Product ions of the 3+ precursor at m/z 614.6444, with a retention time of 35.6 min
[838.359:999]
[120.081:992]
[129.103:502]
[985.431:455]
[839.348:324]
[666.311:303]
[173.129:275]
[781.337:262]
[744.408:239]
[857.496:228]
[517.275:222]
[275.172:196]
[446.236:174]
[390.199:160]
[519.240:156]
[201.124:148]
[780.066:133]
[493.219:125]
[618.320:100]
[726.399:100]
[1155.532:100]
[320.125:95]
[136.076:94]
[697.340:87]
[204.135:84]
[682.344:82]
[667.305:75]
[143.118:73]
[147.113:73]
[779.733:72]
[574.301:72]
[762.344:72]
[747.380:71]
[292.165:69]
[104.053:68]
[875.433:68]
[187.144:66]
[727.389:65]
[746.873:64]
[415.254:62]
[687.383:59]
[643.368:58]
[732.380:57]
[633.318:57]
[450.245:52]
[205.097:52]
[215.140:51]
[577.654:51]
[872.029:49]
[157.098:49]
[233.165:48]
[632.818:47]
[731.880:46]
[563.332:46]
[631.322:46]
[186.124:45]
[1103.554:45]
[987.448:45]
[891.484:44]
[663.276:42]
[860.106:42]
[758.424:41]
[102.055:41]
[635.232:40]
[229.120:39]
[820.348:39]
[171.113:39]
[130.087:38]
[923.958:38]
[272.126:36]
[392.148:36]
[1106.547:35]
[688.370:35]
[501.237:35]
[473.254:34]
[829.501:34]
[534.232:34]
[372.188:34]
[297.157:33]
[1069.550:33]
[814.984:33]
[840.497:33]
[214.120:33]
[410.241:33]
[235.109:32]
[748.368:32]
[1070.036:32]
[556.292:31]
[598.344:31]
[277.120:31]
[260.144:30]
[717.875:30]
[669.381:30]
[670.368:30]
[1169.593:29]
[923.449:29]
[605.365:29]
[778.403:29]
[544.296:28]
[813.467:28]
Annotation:
y1 147.11
y2 204.14
y3 275.17
y4 390.20
y5 519.24
y6 666.31
y7 781.34
y8 838.36
y9 985.43
y9++ 493.22
y11 1155.53
b2 260.14
b4 473.25
b5 574.30
b6 687.38
b7 744.41
b8 857.50
y1-H2O 129.10
y1-NH3 130.09
y2-H2O 186.12
y4-H2O 372.19
y8-H2O 820.35
b5-H2O 556.29
b6-H2O 669.38
b7-H2O 726.40
b7-NH3 727.39
a8 829.50
internal IG-CO 143.12
internal IG 171.11
internal TI-CO 187.14
internal FG 205.10
internal NV 214.12
internal TI 215.14
internal FE 277.12
internal FGD 320.13
internal DFE 392.15
immonium E 102.06
immonium M 104.05
immonium F 120.08
Assignment: MKNVTIGLFGDFEDAGK - high
Elemental formula: C82H128N20O26S; Calculated monoisotopic mass: 1840.9029 Da; Precursor error: +4.6 ppm; Explained intensity: 61%; Backbone bonds with an ion: 14 of 16; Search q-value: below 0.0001; Observed mass: 1840.911 Da; Order not shown by the fragments: M1-K2, N3-V4
Further peaks fit a co-eluting peptide: SIYKIEENEKEVLVEFRDDITAGNGAK, 5+, precursor 614.32. Ions: b2 201.12, y5 446.24, y6 517.28, b5 605.37, y7 618.32

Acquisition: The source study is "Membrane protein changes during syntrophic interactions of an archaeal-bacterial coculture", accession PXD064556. The study covers Nitratidesulfovibrio vulgaris str. Hildenborough and Methanococcus maripaludis S2. Digestion of the proteins employed trypsin. These are HCD spectra acquired on Orbitrap Exploris 480.